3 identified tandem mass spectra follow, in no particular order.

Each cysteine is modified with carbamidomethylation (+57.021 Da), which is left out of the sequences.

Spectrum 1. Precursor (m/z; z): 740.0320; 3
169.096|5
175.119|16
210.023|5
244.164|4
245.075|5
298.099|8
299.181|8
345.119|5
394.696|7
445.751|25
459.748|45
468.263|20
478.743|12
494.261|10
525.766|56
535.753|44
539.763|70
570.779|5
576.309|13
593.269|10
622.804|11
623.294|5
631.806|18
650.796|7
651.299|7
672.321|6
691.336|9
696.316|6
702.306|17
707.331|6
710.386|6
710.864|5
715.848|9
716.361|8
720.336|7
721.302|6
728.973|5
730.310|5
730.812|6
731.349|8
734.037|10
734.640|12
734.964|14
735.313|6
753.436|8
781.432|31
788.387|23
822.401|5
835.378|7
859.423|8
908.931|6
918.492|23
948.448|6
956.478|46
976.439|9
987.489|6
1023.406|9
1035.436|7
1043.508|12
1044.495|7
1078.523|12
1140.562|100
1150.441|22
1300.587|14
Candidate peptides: {"AARPVSQAHCPSPAPDNSSLR": "secure"}
Bond coverage: 13 of 20
Explained peaks: 169.10 -> internal PA, 175.12 -> y1, 298.10 -> internal HC, 299.18 -> b3, 345.12 -> internal CPS, 394.70 -> y7^2, 459.75 -> b9^2, 478.74 -> y9^2, 539.76 -> b10^2, 570.78 -> y11^2, 576.31 -> y5, 622.80 -> b12-18^2, 623.29 -> b12-17^2, 631.81 -> b12^2, 650.80 -> y12^2, 651.30 -> y12^2+i, 691.34 -> y6, 707.33 -> b14-17^2, 710.39 -> b7, 715.85 -> b14^2, 716.36 -> y20^3, 734.04 -> precursor-18^3, 753.44 -> a8, 781.43 -> b8, 788.39 -> y7, 859.42 -> y8, 918.49 -> b9, 956.48 -> y9, 1043.51 -> y10, 1044.50 -> y10+i, 1078.52 -> b10, 1140.56 -> y11, 1300.59 -> y12

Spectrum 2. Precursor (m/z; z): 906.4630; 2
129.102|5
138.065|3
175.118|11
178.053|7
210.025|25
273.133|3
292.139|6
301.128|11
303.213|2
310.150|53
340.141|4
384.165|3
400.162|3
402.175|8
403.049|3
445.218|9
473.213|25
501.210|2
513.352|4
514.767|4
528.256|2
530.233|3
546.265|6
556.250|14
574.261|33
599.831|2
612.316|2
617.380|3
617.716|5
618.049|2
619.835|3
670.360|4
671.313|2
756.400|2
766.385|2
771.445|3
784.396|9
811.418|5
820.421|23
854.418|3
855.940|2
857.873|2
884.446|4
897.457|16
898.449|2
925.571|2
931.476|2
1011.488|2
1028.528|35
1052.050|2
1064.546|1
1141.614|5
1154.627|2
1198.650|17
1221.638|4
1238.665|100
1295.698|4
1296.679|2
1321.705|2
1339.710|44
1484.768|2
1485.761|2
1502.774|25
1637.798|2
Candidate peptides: {"TAHYTPLPCGSNPLKR": "secure"}
Bond coverage: 12 of 15
Explained peaks: 175.12 -> y1, 273.13 -> internal HY-28, 292.14 -> b3-18, 301.13 -> internal HY, 303.21 -> y2, 310.15 -> b3, 384.17 -> internal HYT-18, 402.18 -> internal HYT, 445.22 -> a4, 473.21 -> b4, 513.35 -> y4, 514.77 -> y9^2, 546.27 -> a5, 556.25 -> b5-18, 574.26 -> b5, 619.84 -> y11^2, 670.36 -> y12^2, 671.31 -> b6, 756.40 -> a7, 766.39 -> b7-18, 771.45 -> y7, 784.40 -> b7, 811.42 -> y14-18^2, 820.42 -> y14^2, 855.94 -> y15^2, 897.46 -> precursor-18^2, 931.48 -> y8, 1028.53 -> y9, 1141.61 -> y10, 1221.64 -> y11-17, 1238.67 -> y11, 1321.71 -> y12-18, 1339.71 -> y12, 1484.77 -> y13-18, 1485.76 -> y13-17, 1502.77 -> y13, 1637.80 -> b15

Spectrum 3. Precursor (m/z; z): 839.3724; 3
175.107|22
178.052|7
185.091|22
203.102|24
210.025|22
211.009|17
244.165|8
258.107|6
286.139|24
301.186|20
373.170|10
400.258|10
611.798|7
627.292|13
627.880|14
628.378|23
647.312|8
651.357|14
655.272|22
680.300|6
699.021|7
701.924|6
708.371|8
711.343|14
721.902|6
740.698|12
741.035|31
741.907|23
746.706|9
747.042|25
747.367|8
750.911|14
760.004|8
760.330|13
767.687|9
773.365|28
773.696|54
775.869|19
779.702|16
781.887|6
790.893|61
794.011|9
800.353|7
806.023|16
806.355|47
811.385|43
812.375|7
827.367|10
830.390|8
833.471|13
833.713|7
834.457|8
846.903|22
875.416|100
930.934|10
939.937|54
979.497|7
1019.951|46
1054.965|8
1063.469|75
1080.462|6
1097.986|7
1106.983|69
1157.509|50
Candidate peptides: {"TTTSSCEGAAEQAAGDRGDGGHVGPK": "secure"}
Bond coverage: 17 of 25
Explained peaks: 175.11 -> a2, 185.09 -> b2-18, 203.10 -> b2, 244.17 -> y2, 258.11 -> internal EQ, 286.14 -> b3-18, 301.19 -> y3, 373.17 -> b4-18, 400.26 -> y4, 611.80 -> y13^2, 647.31 -> y14^2, 651.36 -> y7, 711.34 -> y15^2, 775.87 -> y16^2, 811.39 -> y17^2, 846.90 -> y18^2, 875.42 -> y19^2, 930.93 -> y20-18^2, 939.94 -> y20^2, 979.50 -> y10, 1019.95 -> y21^2, 1063.47 -> y22^2, 1097.99 -> y23-18^2, 1106.98 -> y23^2, 1157.51 -> y24^2

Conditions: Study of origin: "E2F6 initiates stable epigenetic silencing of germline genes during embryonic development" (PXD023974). This sample is of Mus musculus origin. Sample conditions: strain: E14TG2a embryonic stem cells; material: nuclear extract; genotype: 3xHA-E2F6 expressing; treatment: anti-HA immunoprecipitation. MS used: Q Exactive Plus.